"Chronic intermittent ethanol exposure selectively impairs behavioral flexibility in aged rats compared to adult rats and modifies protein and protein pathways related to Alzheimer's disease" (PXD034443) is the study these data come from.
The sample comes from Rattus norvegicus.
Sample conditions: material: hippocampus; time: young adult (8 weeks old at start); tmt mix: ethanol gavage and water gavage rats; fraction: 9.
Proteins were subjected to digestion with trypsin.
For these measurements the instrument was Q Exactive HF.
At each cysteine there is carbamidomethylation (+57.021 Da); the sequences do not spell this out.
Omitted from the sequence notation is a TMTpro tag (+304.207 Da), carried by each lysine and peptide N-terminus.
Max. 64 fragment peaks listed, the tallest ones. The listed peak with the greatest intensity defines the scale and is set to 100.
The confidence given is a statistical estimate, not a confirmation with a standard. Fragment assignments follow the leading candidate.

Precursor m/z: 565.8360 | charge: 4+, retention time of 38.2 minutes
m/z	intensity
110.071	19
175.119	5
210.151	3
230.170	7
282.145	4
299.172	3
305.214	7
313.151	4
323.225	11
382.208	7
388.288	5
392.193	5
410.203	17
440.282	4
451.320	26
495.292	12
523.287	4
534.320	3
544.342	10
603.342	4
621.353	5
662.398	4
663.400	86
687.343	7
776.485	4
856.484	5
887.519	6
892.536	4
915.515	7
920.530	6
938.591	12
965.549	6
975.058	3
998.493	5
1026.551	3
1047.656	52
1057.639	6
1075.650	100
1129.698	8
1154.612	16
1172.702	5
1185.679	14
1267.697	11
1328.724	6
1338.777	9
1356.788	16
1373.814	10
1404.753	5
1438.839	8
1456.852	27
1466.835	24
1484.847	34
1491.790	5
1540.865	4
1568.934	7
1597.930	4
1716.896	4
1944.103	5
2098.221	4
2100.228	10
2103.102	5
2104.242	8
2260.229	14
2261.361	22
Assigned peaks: 451.320 (y1 +K), 663.400 (y3 +PD), 776.485 (y4 +I), 1185.679 (y8), 938.591 (b3 +KNS), 1075.650 (b4 +H), 1172.702 (b5 +P), 1356.788 (b7 +PS), 1484.847 (b8 +Q), 1597.930 (b9 +I), 887.519 (y5-NH3), 1057.639 (b4-H2O), 1338.777 (b7-H2O), 1466.835 (b8-H2O), 1047.656 (a4), 1456.852 (a8), 282.145 (internal-PPS), 313.151 (internal-PSQ), 410.203 (internal-PPSQ), 523.287 (internal-PPSQI), 110.071 (imm(H)), 305.214 (whole tag)
Best match: KNSHPPSQIPDK
Estimated probability: 99%
Competing matches: n/a
Mods: only the fixed ones | Chemical formula: C82[13C]21H169N21[15N]6O28 | Calculated mass: 2259.3157 Da | Intensity explained: 63% | Cleavages seen: 7 of 11 | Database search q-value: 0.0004 | Organism: Rattus norvegicus | Residues the ladder does not order: K1-S3, P6-S7, P10-D11